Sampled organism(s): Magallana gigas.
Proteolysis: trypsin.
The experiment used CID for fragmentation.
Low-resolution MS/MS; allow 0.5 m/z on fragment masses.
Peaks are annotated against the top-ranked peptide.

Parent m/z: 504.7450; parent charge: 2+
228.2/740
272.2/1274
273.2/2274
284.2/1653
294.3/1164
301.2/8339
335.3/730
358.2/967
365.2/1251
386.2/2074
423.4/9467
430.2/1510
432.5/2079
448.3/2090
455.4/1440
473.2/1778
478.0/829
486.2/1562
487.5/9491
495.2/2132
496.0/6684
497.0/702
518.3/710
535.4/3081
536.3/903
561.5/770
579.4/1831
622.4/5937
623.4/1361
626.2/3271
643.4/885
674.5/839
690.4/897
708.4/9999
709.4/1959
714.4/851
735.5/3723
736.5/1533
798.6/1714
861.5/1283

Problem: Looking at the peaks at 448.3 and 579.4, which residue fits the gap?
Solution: The residue mass of methionine (M) is 131.0, which matches the gap of 131.1.

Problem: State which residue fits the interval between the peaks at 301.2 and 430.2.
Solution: The two peaks differ by 129.0; this matches glutamate (E), residue mass 129.0.

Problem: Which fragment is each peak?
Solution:
* 335.3 = y3 +TSK
* 448.3 = y4 +I
* 579.4 = y5 +M
* 708.4 = y6 +E
* 423.4 = y7^2 +H
* 301.2 = b2 +YH
* 430.2 = b3 +E
* 674.5 = b5 +MI
* 690.4 = y6-H2O
* 273.2 = a2
* 496.0 = parent-H2O^2
* 709.4 = y6+i

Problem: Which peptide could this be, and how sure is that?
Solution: YHEMITSK, confident

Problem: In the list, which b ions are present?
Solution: b2, b3 and b5.

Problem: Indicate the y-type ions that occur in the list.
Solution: y3, y4, y5, y6 and y7.

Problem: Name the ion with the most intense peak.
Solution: m/z 708.4 represents y6, namely the last 6 residues (EMITSK), charge 1+.